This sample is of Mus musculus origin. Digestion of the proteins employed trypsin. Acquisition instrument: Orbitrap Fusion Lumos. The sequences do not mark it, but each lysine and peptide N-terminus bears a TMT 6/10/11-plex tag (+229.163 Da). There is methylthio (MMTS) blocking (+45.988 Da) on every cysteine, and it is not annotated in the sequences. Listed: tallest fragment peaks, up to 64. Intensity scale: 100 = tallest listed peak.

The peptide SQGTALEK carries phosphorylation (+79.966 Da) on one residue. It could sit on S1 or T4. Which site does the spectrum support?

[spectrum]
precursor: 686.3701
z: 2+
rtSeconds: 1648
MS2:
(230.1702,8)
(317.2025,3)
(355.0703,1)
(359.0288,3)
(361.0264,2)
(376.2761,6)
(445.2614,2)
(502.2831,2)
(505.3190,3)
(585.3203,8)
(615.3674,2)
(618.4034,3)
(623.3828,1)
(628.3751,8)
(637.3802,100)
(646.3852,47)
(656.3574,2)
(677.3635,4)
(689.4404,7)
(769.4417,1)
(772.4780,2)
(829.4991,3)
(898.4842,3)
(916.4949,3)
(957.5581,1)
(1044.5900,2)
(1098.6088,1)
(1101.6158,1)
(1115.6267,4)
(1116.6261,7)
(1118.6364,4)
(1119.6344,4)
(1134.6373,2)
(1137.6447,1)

With the modification on T4 there is a fit to b1 at 317.2025, b2 at 445.2614 and b3 at 502.2831; with it on S1 there is not. It is on T4, making the peptide SQGT(ph)ALEK.

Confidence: 99%
Assigned peaks:
376.2761	y1
505.3190	y2
618.4034	y3
689.4404	y4
317.2025	b1
445.2614	b2
502.2831	b3
772.4780	y5-H3PO4
829.4991	y6-H3PO4
957.5581	y7-H3PO4
585.3203	b4-H3PO4
656.3574	b5-H3PO4
769.4417	b6-H3PO4
898.4842	b7-H3PO4
637.3802	p-H3PO4 2+
677.3635	p-H2O 2+
230.1702	whole tag